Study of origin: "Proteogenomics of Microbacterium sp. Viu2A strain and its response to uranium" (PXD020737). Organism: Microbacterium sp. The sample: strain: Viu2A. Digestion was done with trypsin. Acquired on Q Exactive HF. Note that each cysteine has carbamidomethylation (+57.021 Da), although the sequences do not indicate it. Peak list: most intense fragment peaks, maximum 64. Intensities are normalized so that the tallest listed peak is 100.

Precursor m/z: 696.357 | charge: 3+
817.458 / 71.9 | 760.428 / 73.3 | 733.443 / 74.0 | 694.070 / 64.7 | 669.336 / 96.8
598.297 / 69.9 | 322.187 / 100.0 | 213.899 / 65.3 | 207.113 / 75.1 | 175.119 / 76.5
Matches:
1. ALHAQIVAGQAEQTAEFFR | 90%
Modified residues: none
Calculated mass: 2086.0596 Da
Backbone bonds with an ion: 4 of 18
Observed mass: 2086.049 Da
Residues the ladder does not order: A1-H3, A4-T14, E16-F18
Fragment assignments:
817.458 / 71.9 [?] | 760.428 / 73.3 [?] | 733.443 / 74.0 [?] | 694.070 / 64.7 [?] | 669.336 / 96.8 [y5]
598.297 / 69.9 [y4] | 322.187 / 100.0 [b3] | 213.899 / 65.3 [?] | 207.113 / 75.1 [?] | 175.119 / 76.5 [y1]